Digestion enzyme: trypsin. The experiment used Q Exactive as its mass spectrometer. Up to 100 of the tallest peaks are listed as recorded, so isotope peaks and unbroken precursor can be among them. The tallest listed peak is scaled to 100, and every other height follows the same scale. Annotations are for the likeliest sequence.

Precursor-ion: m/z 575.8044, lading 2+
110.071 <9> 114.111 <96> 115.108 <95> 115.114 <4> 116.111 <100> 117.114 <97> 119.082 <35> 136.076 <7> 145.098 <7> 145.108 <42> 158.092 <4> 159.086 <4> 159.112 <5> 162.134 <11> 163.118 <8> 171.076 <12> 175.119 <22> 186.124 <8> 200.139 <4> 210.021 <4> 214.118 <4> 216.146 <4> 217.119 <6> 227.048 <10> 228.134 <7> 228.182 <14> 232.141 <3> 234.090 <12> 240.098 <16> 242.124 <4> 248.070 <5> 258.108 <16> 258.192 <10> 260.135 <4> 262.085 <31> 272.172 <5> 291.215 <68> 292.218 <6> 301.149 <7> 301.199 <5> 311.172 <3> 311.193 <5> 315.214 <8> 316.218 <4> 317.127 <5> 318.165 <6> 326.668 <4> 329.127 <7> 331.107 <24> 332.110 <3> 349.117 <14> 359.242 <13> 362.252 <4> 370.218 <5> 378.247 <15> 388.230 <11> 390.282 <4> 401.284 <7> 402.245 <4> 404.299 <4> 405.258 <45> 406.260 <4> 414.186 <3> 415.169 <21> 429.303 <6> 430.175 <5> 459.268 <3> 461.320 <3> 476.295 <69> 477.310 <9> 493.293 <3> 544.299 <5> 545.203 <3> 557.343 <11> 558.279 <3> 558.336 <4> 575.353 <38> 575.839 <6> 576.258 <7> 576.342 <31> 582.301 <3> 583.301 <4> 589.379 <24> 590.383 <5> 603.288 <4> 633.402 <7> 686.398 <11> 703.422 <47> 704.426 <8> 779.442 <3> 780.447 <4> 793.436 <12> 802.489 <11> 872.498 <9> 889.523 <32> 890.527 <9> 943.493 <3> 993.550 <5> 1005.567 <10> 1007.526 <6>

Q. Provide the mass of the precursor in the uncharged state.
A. With 1.00728 as the proton mass, (m/z − 1.00728) × 2 = 1149.594 Da.

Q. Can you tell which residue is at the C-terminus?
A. Lysine (K).

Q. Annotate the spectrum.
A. 114.111 reporter; 115.108 reporter; 115.114 reporter; 116.111 reporter; 117.114 reporter; 145.108 whole tag; 186.124 internal VN-CO; 200.139 internal NL-CO; 214.118 internal VN; 228.134 internal NL; 234.090 a2+; 248.070 internal C[+57.0215]S; 262.085 b2+; 291.215 y1+; 292.218 y1+ isotope; 301.149 internal SVN; 331.107 b3-H2O+; 332.110 b3-H2O+ isotope; 349.117 b3+; 388.230 y2-NH3+; 405.258 y2+; 406.260 y2+ isotope; 430.175 b4-H2O+; 459.268 y3-NH3+; 476.295 y3+; 545.203 b5-NH3+; 589.379 y4+; 590.383 y4+ isotope; 686.398 y5-NH3+; 703.422 y5+; 704.426 y5+ isotope; 802.489 y6+; 872.498 y7-NH3+; 889.523 y7+; 890.527 y7+ isotope

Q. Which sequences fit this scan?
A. {"TC[+57.0215]SVNLANK[+144.1021]": "almost certain"}

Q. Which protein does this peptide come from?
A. Four and a half LIM domains 4 (Fhl4, Q8CDC8), residues 253 to 261.

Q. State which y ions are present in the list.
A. y1, y2, y3, y4, y5, y6 and y7.

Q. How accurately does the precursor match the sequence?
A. Since the calculated m/z is 575.8040, the error works out to +0.7 ppm.

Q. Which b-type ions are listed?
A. b2 and b3.